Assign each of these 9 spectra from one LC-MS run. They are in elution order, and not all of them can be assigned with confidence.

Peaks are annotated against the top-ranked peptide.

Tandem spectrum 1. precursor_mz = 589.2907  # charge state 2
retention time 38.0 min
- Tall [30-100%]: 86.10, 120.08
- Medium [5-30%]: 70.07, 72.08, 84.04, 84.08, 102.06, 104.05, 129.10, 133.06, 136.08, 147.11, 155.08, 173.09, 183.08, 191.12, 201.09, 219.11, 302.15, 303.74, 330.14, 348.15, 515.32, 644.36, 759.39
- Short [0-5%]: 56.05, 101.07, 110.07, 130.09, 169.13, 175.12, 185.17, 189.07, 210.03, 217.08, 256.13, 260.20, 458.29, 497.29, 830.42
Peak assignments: nothing assigned
Assignment: not identified

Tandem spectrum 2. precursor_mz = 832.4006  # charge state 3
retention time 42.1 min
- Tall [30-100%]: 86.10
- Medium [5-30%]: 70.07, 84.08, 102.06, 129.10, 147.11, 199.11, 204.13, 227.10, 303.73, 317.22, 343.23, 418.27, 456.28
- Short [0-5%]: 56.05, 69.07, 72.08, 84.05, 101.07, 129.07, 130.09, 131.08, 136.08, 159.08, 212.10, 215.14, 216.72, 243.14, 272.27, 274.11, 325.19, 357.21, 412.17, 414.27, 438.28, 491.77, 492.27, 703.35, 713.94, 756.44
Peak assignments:
immonium V 72.08
immonium E-H2O 84.05
immonium K-NH3 84.08
immonium L/I 86.10
immonium E 102.06
y1-H2O+ 129.10
y1-NH3+ 130.09
SA-CO internal 131.08
y1+ 147.11
SA internal 159.08
y2+ 204.13
TL internal 215.14
IE internal 243.14
y3+ 317.22
y4+ 418.27
b6+ 703.35
Assignment: KM(ox)IENAEIISADNSDSDEVTLGK, 60%

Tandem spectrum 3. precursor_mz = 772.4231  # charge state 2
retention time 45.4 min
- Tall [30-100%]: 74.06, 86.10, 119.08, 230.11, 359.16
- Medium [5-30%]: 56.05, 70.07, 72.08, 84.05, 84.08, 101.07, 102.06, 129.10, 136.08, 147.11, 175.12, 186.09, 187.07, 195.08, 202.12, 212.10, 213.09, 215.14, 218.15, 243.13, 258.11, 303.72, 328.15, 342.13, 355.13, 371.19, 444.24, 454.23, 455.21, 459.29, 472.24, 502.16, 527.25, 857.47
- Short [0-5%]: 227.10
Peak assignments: nothing assigned
Assignment: no peptide assigned

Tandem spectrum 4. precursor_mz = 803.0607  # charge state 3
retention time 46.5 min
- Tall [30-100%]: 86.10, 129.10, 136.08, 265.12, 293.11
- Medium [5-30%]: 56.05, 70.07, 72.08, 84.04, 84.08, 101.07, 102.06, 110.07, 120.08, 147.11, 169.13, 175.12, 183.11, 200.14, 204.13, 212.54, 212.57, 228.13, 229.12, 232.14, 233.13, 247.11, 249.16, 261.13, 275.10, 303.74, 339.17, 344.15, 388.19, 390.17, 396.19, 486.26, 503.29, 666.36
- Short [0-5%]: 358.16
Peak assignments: nothing assigned
Assignment: none found

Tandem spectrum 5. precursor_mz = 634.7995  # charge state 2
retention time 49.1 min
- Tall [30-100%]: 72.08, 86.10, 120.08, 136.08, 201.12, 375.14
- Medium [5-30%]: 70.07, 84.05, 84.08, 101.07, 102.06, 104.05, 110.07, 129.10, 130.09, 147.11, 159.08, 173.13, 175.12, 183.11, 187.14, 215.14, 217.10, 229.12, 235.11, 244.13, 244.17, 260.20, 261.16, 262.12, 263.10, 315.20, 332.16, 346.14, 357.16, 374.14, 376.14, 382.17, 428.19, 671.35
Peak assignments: nothing assigned
Assignment: no reliable match

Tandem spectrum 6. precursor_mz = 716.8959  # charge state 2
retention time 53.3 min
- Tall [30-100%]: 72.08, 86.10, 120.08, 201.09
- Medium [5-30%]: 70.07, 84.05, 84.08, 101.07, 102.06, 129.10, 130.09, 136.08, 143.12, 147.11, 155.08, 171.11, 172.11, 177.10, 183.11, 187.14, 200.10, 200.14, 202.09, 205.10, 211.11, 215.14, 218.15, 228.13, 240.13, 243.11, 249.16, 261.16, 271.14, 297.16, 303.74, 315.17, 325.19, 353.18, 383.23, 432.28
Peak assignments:
immonium K-NH3 84.08
immonium L/I 86.10
y1-H2O+ 129.10
y1-NH3+ 130.09
y1+ 147.11
a2+ 200.14
b2-NH3+ 211.11
y2+ 218.15
b2+ 228.13
b3-H2O+ 297.16
b3+ 315.17
y4+ 432.28
Assignment: LNSLTNNMLTLAK, 85%

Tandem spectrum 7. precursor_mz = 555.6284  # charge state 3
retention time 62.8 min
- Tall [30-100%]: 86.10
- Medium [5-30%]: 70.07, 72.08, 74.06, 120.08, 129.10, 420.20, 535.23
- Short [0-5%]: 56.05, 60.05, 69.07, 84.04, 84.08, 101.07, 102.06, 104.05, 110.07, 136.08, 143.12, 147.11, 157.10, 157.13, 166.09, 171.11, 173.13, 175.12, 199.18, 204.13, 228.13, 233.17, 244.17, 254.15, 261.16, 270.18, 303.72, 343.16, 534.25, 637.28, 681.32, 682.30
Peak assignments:
immonium S 60.05
immonium V 72.08
immonium L/I 86.10
immonium M 104.05
immonium F 120.08
a2+ 129.10
b2+ 157.10
y1+ 175.12
LN internal 228.13
IF-CO internal 233.17
IF internal 261.16
b3+ 270.18
y4+ 420.20
y5+ 534.25
y6+ 681.32
Assignment: GVILNSSSLIFNGMGR, 40%

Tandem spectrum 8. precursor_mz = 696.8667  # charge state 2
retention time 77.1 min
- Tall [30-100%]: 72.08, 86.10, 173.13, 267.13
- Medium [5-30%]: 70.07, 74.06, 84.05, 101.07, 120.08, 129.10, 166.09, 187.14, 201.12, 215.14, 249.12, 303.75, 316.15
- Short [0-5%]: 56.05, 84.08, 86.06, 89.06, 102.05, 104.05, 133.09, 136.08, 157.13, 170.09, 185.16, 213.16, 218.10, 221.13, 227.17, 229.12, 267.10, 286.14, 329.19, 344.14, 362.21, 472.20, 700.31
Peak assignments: nothing assigned
Assignment: none found

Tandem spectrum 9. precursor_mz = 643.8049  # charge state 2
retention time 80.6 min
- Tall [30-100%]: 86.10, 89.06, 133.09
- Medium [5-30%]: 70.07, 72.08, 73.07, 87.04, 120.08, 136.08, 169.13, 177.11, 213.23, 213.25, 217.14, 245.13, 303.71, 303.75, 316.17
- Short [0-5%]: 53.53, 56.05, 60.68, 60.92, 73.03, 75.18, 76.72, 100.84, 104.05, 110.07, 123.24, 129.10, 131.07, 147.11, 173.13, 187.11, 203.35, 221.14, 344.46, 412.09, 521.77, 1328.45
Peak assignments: nothing assigned
Assignment: no confident match

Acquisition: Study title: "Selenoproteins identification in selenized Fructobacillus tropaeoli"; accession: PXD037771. The sample under study is from Fructobacillus tropaeoli. Recorded for this sample: strain: CRL 2034; material: cell-free extract; medium: MRSf; time: 24 h growth; extract: size-exclusion chromatography selenium peak fraction, trypsin digest. The digest was prepared with trypsin. These are HCD spectra acquired on Q Exactive HF.